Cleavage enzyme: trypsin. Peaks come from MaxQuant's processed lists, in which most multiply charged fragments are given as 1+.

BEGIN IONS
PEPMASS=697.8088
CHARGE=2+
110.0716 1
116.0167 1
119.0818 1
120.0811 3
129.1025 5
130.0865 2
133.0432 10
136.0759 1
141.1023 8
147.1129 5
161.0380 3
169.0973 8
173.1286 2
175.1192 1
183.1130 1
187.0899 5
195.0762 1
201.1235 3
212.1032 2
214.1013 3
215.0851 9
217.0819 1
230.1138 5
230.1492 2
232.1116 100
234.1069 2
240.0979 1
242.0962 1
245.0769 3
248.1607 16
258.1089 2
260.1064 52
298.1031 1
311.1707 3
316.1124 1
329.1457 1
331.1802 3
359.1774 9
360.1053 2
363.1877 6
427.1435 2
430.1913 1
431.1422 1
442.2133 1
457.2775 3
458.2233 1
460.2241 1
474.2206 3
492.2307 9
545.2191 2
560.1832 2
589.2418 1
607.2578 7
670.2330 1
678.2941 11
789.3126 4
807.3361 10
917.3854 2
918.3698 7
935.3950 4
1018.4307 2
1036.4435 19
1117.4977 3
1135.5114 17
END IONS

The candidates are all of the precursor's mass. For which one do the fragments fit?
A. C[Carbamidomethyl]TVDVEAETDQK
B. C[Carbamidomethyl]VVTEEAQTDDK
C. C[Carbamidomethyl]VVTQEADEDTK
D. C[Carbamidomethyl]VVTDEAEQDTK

It's C: C[Carbamidomethyl]VVTQEADEDTK. Number of matched b and y ions: 2 for A, 9 for B, 13 for C and 9 for D.

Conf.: confident
Peak assignments: y(1)-H2O (129.1025), y(1)-NH3 (130.0865), a(1) (133.0432), y(1) (147.1129), internal-VT-CO (173.1286), internal-VT-H2O (183.1130), internal-VT (201.1235), internal-TQ-H2O (212.1032), internal-DT (217.0819), internal-TQ (230.1138), y(2)-H2O (230.1492), a(2) (232.1116), internal-QE-H2O (240.0979), b(2)-H2O (242.0962), internal-DE (245.0769), y(2) (248.1607), internal-QE (258.1089), b(2) (260.1064), internal-EAD-H2O (298.1031), internal-EAD (316.1124), internal-QEA (329.1457), a(3) (331.1802), b(3) (359.1774), internal-DED (360.1053), y(3) (363.1877), internal-TQEA (430.1913), internal-ADED (431.1422), b(4)-H2O (442.2133), internal-VTQE (458.2233), b(4) (460.2241), y(4)-H2O (474.2206), y(4) (492.2307), y(5)-H2O (589.2418), y(5) (607.2578), y(6) (678.2941), y(7) (807.3361), y(8)-H2O (917.3854), y(8)-NH3 (918.3698), y(8) (935.3950), y(9)-H2O (1018.4307), y(9) (1036.4435), y(10)-H2O (1117.4977), y(10) (1135.5114)